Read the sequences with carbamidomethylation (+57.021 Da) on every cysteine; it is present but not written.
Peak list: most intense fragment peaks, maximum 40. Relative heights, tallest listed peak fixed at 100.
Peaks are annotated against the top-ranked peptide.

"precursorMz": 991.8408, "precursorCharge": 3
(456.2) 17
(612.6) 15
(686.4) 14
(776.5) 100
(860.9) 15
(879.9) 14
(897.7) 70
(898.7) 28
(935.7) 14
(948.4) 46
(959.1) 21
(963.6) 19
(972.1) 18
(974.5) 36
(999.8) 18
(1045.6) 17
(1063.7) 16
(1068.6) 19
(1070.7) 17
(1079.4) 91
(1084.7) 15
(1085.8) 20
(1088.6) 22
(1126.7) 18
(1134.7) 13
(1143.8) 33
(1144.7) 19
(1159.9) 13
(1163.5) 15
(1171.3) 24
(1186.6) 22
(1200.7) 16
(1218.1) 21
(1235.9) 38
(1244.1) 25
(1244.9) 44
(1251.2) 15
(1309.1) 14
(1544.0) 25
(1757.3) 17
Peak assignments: no ion series assigned
Candidates: no peptide assigned

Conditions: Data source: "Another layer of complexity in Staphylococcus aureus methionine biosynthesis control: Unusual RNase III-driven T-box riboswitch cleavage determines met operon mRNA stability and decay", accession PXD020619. The sample was taken from Staphylococcus aureus subsp. aureus str. Newman. Peptides were produced with trypsin as the protease. Peptides were fragmented with CID. Expect fragment mass errors of up to 0.5 m/z.